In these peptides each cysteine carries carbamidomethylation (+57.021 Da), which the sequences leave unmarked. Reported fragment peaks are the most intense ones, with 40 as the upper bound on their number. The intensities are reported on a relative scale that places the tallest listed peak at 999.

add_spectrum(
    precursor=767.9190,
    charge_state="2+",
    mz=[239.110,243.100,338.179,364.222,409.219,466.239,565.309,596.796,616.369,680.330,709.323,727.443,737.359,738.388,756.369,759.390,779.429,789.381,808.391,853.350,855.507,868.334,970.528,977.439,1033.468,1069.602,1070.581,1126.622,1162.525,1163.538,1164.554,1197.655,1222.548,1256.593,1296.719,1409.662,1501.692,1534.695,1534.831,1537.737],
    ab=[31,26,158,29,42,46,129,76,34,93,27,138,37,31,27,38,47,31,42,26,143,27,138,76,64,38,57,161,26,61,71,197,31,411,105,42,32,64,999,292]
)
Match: THVAGVDGAPASVVVR
Certainty: 99%
Formula: C66H111N21O21; Calculated mass: 1533.8263 Da; Precursor error: -1.9 ppm; Explained intensity: 60%; Protein match: Collagen alpha-1(VII) chain (Col7a1, Q63870); Taxon: Mus musculus; Precursor neutral mass: 1533.823 Da
Fragment assignments:
m/z 1534.831: prec
m/z 1197.655: y13
m/z 1126.622: y12
m/z 338.179: b3
m/z 855.507: y9
m/z 970.528: y10
m/z 727.443: y7
m/z 565.309: b6
m/z 1296.719: y14
m/z 680.330: b7
m/z 466.239: b5
m/z 409.219: b4
m/z 808.391: b9
m/z 1069.602: y11
m/z 737.359: b8
m/z 239.110: b2

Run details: Sampled organism(s): Mus musculus. Experimental condition: material: sperm from caudal epididymis; time: 8 weeks old; multiplexed genotypes: Tmem232 knockout and wild type. The digestion used trypsin. Spectrometer: timsTOF Pro. Fragments with a clear isotope pattern were recalculated as singly charged ions.